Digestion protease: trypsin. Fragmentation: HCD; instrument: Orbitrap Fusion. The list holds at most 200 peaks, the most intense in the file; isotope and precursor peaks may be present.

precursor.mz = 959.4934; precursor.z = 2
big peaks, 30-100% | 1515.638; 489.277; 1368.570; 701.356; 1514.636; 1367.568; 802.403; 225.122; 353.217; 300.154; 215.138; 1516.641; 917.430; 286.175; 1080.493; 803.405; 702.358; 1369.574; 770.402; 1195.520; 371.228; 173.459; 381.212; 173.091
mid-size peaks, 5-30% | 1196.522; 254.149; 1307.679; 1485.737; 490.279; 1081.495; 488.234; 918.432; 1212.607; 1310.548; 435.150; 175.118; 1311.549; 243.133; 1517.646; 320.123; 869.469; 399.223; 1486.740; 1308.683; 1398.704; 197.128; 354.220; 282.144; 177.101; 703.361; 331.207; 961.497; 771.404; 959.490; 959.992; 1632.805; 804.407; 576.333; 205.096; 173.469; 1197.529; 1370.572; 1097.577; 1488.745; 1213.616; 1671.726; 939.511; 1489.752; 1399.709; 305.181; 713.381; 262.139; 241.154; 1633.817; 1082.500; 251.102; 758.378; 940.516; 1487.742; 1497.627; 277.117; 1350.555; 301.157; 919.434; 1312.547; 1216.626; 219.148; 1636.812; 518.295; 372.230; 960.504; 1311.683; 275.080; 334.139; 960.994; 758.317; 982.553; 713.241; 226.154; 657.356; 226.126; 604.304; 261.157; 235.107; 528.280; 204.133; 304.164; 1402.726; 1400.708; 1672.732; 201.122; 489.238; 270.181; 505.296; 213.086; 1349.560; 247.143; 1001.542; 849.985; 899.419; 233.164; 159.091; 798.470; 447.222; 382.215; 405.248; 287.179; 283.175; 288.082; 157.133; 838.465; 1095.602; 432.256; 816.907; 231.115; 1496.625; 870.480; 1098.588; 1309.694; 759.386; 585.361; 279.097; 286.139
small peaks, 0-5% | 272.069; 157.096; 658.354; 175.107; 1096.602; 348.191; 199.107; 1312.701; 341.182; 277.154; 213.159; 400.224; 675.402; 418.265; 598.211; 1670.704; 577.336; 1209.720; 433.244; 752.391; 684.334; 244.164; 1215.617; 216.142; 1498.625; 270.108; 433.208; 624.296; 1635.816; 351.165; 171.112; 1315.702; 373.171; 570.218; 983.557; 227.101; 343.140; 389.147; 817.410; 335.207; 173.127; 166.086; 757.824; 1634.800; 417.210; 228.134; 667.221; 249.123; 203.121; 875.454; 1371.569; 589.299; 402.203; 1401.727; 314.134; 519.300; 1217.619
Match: TALFSSVDDIVGPKPEDK
Est. probability: 0.90
Could also be: n/a
Modified residues: none
Theoretical neutral mass: 1916.9731 Da
Matched intensity: 16%
Cleavages seen: 13 of 17
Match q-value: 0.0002
Precursor neutral mass: 1916.972 Da
Stretches of unproven order: T1-A2, P13-K14, P15-E16, D17-K18
What each peak is:
173.091: b2
262.139: y2
286.175: b3
287.179: b3 M+1
373.171: y3-H2O
405.248: a4
433.244: b4
488.234: y4
489.238: y4 M+1
589.299: b6-H2O
713.381: y6
752.391: y7-H2O
770.402: y7
771.404: y7 M+1
816.907: y15++
817.410: y15++ M+1
869.469: y8
870.480: y8 M+1
959.490: precursor++
959.992: precursor++ M+1
982.553: y9
983.557: y9 M+1
1097.577: y10
1098.588: y10 M+1
1212.607: y11
1213.616: y11 M+1
1311.683: y12
1398.704: y13
1399.709: y13 M+1
1400.708: y13 M+2
1485.737: y14
1486.740: y14 M+1
1487.742: y14 M+2
1488.745: y14 M+3
1632.805: y15
1633.817: y15 M+1